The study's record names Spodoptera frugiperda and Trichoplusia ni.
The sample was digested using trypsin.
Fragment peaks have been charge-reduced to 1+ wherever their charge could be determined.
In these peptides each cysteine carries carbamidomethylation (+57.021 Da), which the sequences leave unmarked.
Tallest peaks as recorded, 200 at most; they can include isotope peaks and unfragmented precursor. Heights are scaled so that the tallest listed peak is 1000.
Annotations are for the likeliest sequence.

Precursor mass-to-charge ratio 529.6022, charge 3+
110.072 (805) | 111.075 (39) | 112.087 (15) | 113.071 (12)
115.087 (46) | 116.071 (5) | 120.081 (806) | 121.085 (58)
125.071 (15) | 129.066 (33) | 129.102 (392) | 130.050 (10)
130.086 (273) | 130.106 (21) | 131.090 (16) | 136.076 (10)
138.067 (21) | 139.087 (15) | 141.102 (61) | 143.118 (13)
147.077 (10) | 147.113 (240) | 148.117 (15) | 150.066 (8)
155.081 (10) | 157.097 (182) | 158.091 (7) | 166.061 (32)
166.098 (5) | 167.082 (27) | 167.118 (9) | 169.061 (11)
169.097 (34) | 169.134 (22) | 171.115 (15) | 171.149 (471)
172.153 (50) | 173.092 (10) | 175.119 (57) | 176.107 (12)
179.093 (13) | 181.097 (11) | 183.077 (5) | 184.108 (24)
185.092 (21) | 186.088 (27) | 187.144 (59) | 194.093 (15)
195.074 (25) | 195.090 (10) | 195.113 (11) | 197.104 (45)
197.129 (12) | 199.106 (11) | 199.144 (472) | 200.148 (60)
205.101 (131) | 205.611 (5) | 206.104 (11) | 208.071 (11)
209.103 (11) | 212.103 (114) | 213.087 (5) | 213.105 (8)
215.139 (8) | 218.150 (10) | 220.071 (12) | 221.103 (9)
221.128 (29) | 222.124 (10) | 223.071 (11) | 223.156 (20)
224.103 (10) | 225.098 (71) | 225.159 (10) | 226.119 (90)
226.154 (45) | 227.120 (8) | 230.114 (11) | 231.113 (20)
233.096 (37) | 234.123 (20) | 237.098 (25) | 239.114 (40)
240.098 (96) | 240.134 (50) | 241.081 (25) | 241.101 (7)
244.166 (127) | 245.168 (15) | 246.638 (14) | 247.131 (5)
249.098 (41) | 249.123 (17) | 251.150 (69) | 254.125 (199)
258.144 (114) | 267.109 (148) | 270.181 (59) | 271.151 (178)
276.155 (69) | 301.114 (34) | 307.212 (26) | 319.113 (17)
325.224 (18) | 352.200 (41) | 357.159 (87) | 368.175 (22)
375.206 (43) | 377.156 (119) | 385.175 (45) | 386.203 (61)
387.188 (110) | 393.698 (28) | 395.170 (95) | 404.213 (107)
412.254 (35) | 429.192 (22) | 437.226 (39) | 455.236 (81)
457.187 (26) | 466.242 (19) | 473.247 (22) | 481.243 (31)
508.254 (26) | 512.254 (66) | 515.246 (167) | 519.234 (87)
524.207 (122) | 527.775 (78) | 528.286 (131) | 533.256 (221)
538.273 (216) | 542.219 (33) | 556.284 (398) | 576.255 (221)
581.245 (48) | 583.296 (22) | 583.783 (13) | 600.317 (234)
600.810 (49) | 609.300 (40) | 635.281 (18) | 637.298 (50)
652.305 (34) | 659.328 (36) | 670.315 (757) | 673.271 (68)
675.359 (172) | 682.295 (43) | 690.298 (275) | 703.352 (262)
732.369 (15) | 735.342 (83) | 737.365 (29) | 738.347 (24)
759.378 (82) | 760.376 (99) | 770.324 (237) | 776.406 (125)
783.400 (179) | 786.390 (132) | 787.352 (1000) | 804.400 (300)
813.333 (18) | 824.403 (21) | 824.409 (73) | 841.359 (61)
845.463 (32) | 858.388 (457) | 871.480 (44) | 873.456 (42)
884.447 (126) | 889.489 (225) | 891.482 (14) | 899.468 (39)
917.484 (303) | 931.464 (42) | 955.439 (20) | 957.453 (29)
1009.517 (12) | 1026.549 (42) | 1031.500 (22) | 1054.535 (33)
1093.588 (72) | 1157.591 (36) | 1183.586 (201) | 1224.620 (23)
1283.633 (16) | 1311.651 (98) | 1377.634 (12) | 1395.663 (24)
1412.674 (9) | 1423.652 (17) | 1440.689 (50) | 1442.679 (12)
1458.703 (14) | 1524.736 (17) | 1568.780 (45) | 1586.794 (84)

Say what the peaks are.
147.113: y1 +K, 276.155: y2 +E, 404.213: y3 +Q, 533.256: y4 +E, 670.315: y5 +H, 783.400: y6 +L, 884.447: y7 +T, 271.151: b2 +NR, 455.236: b4 +PS, 556.284: b5 +T, 703.352: b6 +F, 804.400: b7 +T, 917.484: b8 +L, 1054.535: b9 +H, 527.775: b9²⁺, 1183.586: b10 +E, 1311.651: b11 +Q, 1440.689: b12 +E, 129.102: y1-H2O, 130.086: y1-NH3, 258.144: y2-H2O, 386.203: y3-H2O, 387.188: y3-NH3, 515.246: y4-H2O, 652.305: y5-H2O, 254.125: b2-NH3, 437.226: b4-H2O, 538.273: b5-H2O, 786.390: b7-H2O, 393.698: b7-H2O²⁺, 899.468: b8-H2O, 583.296: b10-H2O²⁺, 583.783: b10-NH3²⁺, 1423.652: b12-NH3, 528.286: a5, 675.359: a6, 776.406: a7, 889.489: a8, 1026.549: a9, 1586.794: prec, 157.097: internal PS-CO, 167.082: internal PS-H2O, 185.092: internal PS, 187.144: internal TL-CO, 197.129: internal TL-H2O, 215.139: internal TL, 221.128: internal TF-CO, 223.156: internal LH-CO, 231.113: internal TF-H2O, 239.114: internal HE-CO, 249.098: internal HE-H2O, 249.123: internal TF, 251.150: internal LH, 267.109: internal HE, 352.200: internal TLH, 377.156: internal HEQ-H2O, 395.170: internal HEQ, 481.243: internal TLHE, 508.254: internal LHEQ, 524.207: internal HEQE, 110.072: immonium H, 112.087: immonium R-NH3, 120.081: immonium F, 111.075: immonium H M+1, 121.085: immonium F M+1, 130.106: y1-H2O M+1, 131.090: y1-NH3 M+1, 148.117: y1 M+1

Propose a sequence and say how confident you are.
{"NRPSTFTLHEQEK": "99%"}

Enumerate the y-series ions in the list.
y1, y2, y3, y4, y5, y6 and y7.

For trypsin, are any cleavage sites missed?
No.

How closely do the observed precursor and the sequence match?
By calculation the m/z is 529.6022, which means an error of -0.1 ppm.